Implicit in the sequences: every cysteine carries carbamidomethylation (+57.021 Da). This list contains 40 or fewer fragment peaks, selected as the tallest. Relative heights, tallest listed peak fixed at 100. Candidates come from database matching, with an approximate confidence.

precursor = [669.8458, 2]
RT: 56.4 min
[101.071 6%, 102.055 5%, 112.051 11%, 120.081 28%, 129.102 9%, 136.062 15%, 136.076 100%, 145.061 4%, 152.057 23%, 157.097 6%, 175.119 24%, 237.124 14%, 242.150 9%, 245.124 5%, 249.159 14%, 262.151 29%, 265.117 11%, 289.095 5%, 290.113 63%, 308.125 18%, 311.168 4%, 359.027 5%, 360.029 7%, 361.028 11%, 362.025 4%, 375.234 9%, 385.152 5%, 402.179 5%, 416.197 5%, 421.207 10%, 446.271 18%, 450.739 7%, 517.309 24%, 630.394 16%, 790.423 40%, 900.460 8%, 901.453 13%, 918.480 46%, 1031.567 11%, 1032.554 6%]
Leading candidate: [+43.0058]-TYIQCIAAISR [99%]
Mods: carbamylation on the N-terminus
Theoretical neutral mass: 1337.6762 Da
Error: +0.7 ppm
From protein: Cullin-associated NEDD8-dissociated protein 1 (CAND1, Q86VP6)
Position in protein: 233-243
Protein's organism: Homo sapiens
Observed mass: 1337.677 Da
Order taken from the database: none
Peak assignments: imm(Q) = 101.071 | imm(Y) = 136.076 | b1 = 145.061 | y1 = 175.119 | int(IQ) = 242.150 | y2-NH3 = 245.124 | y2 = 262.151 | int(QC) = 289.095 | b2-H2O = 290.113 | b2 = 308.125 | y3 = 375.234 | int(IQC) = 402.179 | int(CIAA) = 416.197 | b3 = 421.207 | y4 = 446.271 | y8-H2O^2 = 450.739 | y5 = 517.309 | y6 = 630.394 | y7 = 790.423 | y8-NH3 = 901.453 | y8 = 918.480 | y9 = 1031.567

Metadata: Origin (species): Homo sapiens. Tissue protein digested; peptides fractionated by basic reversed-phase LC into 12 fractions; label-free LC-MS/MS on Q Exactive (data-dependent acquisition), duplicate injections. Conditions of this sample: material: lung tissue; clinical group: lung squamous cell carcinoma tumor; method: label-free LC-MS/MS, Q Exactive, basic reversed-phase fractionation; fraction: bRPLC fraction 05. Proteins were digested with trypsin. Note that fragmentation was by HCD.